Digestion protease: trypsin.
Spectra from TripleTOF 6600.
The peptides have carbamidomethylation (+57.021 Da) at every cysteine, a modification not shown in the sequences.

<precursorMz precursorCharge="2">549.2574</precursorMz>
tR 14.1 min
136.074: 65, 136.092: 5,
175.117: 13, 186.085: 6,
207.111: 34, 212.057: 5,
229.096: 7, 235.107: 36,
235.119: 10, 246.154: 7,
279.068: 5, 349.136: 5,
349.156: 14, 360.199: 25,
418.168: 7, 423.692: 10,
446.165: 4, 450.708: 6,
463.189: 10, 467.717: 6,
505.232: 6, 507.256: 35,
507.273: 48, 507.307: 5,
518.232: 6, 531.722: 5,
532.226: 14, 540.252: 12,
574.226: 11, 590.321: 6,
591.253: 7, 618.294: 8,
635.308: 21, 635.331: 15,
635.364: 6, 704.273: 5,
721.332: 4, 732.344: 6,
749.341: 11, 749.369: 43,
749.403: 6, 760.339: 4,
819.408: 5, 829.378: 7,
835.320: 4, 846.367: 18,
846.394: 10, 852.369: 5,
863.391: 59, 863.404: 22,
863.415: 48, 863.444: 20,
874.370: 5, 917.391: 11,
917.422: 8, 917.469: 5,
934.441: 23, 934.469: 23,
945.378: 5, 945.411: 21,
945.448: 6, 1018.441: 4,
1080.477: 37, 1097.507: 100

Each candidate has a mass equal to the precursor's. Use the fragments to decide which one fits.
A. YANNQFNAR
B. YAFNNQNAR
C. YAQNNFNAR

A = YANNQFNAR.

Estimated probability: 99%
What each peak is:
imm. Y 136.07
y1 175.12
internal-AN 186.09
a2 207.11
internal-NN 229.10
b2 235.11
y2 246.15
b3 349.16
y3 360.20
y7-NH3^2+ 423.69
b4-NH3 446.17
b4 463.19
y8^2+ 467.72
y4 507.27
precursor-H2O^2+ 540.25
b5-NH3 574.23
b5 591.25
y5-NH3 618.29
y5 635.33
y6-NH3 732.34
y6 749.37
b7-NH3 835.32
y7-NH3 846.39
b7 852.37
y7 863.42
y8-NH3 917.42
y8 934.44
precursor 1097.51